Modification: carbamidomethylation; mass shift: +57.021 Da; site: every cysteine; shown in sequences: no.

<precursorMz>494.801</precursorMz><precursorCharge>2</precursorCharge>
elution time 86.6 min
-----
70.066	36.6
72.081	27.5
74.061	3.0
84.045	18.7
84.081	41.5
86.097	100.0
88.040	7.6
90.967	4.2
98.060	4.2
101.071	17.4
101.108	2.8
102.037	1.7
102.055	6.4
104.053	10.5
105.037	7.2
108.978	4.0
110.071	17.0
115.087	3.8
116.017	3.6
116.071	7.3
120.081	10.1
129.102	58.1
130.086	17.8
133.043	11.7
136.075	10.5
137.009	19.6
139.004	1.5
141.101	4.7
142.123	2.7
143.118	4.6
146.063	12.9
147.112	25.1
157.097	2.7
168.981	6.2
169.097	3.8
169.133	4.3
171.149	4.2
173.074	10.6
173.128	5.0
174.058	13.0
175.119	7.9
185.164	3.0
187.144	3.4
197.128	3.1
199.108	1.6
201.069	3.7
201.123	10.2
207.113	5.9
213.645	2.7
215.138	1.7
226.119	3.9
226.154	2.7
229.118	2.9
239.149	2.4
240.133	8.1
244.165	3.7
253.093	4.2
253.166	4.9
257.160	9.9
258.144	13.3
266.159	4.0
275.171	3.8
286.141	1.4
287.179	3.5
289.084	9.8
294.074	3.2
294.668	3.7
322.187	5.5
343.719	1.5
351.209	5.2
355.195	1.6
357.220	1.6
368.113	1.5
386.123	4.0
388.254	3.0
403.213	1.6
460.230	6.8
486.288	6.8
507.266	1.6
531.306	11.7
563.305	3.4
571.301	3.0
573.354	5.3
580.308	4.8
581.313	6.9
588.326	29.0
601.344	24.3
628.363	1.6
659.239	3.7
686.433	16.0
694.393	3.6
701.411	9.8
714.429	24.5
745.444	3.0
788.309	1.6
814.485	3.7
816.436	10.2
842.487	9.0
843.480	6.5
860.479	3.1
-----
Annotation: {"immonium L/I": 86.097, "y1-H2O": 129.102, "immonium K-NH3": 84.081, "immonium P": 70.066, "y1": 147.112, "b6": 714.429, "b5": 601.344, "immonium Q-NH3": 84.045, "y1-NH3": 130.086, "immonium Q": 101.071, "a6": 686.433, "y2-NH3": 258.144, "immonium F": 120.081, "y2-H2O": 257.160, "b7": 842.487, "precursor-NH3++": 486.288, "b2-NH3": 253.166, "y2": 275.171, "y3": 388.254, "immonium K": 101.108, "b3": 357.220}
Assignment: LRSPFLQK
Estimated confidence: 0.90
Modified residues: none | Matched intensity: 49% | Cleavages seen: 4 of 7 | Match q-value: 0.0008 | Observed mass: 987.587 Da | Residues whose order the peaks leave open: L1-S3, P4-F5

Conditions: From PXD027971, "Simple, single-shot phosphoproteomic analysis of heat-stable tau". Organisms in this study: Macaca mulatta and Rattus norvegicus. The sample: material: dorsolateral prefrontal cortex; time: 25.3 years of age; age group: aged; extract: heat-stable fraction, total lysate (unenriched). Cleaved with trypsin. The experiment used Q Exactive as its mass spectrometer.